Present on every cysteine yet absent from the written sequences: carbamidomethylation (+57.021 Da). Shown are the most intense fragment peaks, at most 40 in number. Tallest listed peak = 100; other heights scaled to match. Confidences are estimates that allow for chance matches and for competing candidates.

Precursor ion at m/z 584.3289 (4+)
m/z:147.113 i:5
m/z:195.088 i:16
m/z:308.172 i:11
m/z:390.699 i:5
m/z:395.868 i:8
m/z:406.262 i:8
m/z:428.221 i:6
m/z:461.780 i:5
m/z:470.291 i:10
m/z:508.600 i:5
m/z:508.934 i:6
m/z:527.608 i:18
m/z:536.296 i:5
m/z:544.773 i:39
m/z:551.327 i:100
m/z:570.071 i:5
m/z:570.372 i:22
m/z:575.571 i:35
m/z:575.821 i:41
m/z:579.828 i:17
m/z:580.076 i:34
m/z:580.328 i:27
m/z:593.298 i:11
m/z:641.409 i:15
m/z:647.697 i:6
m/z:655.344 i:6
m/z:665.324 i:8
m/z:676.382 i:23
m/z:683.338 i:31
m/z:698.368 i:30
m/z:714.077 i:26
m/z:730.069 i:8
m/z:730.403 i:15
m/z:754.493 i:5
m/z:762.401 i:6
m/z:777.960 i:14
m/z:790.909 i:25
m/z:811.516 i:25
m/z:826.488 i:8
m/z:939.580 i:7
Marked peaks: 147.11 y1 | 195.09 b2 | 308.17 b3 | 390.70 b7^2 | 395.87 b12^3 | 406.26 y8^2 | 428.22 b13^3 | 461.78 y9-17^2 | 470.29 y9^2 | 508.60 b15^3 | 508.93 b15^3 13C | 527.61 b16^3 | 544.77 b11^2 | 551.33 y17^3 | 570.07 y22^4 | 570.37 y5 | 579.83 p-18^4 | 580.08 p-17^4 | 580.33 p-17^4 13C | 593.30 b12^2 | 641.41 y6 | 655.34 a6 | 665.32 b6-18 | 676.38 y20^3 | 683.34 b6 | 698.37 b14^2 | 714.08 y21^3 | 730.07 b22^3 | 730.40 b22^3 13C | 754.49 y7 | 762.40 b15^2 | 777.96 y16^2 | 790.91 b16^2 | 811.52 y8 | 826.49 y17^2 | 939.58 y9
Peptide call: GHLHTHPPGPGPPLQGLAPRGLK
Probability: 99%
Molecular formula: C106H168N34O26
Calculated monoisotopic mass: 2333.2869 Da
Mass error: -0.2 ppm
Explained intensity: 88%
Measured neutral mass: 2333.286 Da
Order not shown by the fragments: H4-H6, P8-G11, P19-L22

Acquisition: Experimental condition: run type: standard. Method used for fragmentation: HCD. No biological sample was used; the peptides were synthesised.